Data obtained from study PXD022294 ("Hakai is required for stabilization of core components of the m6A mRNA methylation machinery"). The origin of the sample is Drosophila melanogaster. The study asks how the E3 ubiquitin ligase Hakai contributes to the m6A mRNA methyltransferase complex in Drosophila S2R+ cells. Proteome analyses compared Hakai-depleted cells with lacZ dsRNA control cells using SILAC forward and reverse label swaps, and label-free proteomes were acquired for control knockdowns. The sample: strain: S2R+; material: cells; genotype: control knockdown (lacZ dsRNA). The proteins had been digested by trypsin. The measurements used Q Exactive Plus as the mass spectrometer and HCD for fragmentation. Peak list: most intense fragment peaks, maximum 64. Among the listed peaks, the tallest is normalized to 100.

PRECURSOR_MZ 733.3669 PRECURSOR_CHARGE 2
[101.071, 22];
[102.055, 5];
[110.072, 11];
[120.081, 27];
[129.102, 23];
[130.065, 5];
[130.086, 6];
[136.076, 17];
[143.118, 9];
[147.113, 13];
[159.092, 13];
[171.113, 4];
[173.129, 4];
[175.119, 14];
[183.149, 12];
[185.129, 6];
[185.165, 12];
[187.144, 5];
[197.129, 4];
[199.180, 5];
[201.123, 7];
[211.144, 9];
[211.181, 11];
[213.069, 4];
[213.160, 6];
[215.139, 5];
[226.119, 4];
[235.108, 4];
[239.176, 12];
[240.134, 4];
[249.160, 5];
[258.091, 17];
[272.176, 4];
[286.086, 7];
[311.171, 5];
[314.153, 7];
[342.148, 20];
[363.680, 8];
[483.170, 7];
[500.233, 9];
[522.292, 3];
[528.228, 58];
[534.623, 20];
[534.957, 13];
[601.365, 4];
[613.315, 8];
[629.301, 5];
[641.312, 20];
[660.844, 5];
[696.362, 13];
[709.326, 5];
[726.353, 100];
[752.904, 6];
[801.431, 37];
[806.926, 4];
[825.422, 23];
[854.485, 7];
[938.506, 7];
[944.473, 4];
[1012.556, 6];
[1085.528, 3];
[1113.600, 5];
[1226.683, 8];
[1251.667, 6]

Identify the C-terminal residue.
Arginine, written R.

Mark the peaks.
726.353: y(6)
528.228: b(3)
825.422: y(7)
641.312: b(4)
342.148: b(2)
175.119: y(1)
159.092: W immonium
500.233: a(3)
363.680: y(6)²⁺
613.315: a(4)
938.506: y(8)
314.153: a(2)
102.055: E immonium
709.326: y(6)-NH3
629.301: y(5)

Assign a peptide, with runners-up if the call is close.
C(nem)IWIVPPNENR - near certain, 99%

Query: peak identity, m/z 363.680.
The peak at m/z 363.680 is the ion y(6)²⁺, which here means the last 6 residues (PPNENR), charge 2+.